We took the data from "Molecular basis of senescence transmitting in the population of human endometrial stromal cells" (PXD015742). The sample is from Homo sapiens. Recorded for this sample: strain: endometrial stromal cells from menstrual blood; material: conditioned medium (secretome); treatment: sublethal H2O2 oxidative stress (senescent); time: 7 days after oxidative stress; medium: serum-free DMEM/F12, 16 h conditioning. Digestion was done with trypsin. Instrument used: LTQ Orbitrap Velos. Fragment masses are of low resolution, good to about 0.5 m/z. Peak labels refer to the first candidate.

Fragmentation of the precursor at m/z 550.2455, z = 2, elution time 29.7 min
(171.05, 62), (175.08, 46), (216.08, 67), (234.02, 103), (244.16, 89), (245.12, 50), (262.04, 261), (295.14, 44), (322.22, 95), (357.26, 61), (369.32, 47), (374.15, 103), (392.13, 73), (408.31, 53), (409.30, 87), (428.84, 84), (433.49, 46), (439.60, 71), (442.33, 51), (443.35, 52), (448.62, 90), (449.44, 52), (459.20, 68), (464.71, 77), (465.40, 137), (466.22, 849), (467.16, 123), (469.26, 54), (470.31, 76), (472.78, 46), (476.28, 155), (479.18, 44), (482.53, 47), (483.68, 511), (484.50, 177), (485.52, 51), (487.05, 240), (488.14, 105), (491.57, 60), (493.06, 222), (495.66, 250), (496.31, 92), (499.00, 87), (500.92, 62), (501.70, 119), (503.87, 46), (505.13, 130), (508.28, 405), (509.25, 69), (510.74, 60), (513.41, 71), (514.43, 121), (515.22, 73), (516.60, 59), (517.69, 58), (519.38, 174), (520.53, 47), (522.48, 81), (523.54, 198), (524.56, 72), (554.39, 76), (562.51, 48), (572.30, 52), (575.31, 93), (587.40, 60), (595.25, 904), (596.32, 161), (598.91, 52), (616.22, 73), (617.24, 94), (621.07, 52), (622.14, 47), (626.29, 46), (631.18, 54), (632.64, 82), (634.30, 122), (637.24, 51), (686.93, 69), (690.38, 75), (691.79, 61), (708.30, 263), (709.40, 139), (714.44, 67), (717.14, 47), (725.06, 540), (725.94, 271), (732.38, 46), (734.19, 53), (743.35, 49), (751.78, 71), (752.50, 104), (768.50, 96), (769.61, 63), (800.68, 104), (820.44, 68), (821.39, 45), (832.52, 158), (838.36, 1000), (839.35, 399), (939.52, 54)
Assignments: {"y4": 505.13, "y7 +M[+15.9949]AD": 838.36, "b4": 409.30, "b6 +AD": 595.25, "b7-NH3": 734.19, "a3": 234.02, "b3-H2O or y2-H2O": 244.16, "b3 or y2": 262.04, "b6 M+1": 596.32, "y7 M+1": 839.35}
Peptide call: SSSM[+15.9949]ADRSSR
ID confidence: low, 60%
Also possible: C[+57.0215]ETNSVFDK (very low, 15%)
Precursor neutral mass: 1098.476 Da